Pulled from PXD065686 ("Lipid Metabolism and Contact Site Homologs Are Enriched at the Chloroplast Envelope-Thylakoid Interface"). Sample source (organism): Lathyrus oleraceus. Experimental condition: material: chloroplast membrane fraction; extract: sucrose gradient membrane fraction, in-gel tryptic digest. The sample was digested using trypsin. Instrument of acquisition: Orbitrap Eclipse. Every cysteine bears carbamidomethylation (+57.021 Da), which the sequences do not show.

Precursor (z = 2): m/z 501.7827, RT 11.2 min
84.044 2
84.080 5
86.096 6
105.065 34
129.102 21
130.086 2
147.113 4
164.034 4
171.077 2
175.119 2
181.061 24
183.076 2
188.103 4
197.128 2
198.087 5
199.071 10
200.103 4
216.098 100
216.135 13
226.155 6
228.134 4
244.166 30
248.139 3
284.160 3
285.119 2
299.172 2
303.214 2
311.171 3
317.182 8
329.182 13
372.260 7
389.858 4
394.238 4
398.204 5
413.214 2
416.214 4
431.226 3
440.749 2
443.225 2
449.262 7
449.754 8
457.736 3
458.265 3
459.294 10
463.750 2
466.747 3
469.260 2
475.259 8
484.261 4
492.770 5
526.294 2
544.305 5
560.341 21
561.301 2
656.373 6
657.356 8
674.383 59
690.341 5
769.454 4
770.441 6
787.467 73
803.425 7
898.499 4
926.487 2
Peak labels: y1 +K at 147.11, y3 +PK at 372.26, y4 +S at 459.29, y7 +AKE at 787.47, y7++ at 394.24, y9++ +AG at 458.27, b3 +SAG at 216.10, y1-H2O at 129.10, y1-NH3 at 130.09, y7-H2O at 769.45, y7-NH3 at 770.44, y9-NH3 at 898.50, y9-H2O++ at 449.26, y9-NH3++ at 449.75, b3-H2O at 198.09, b5-NH3 at 398.20, a3 at 188.10, int(AGA) at 200.10, int(PK) at 226.16, int(AKE-H2O) at 311.17, int(AKE) at 329.18, int(AKES) at 416.21, imm. E-H2O at 84.04, imm. K-NH3 at 84.08
Sequence: SAGAKESPKK
Assignment confidence: likely, 75%
Not ruled out: SGAAKESPKK - unlikely, 15%
Measured neutral mass: 1001.551 Da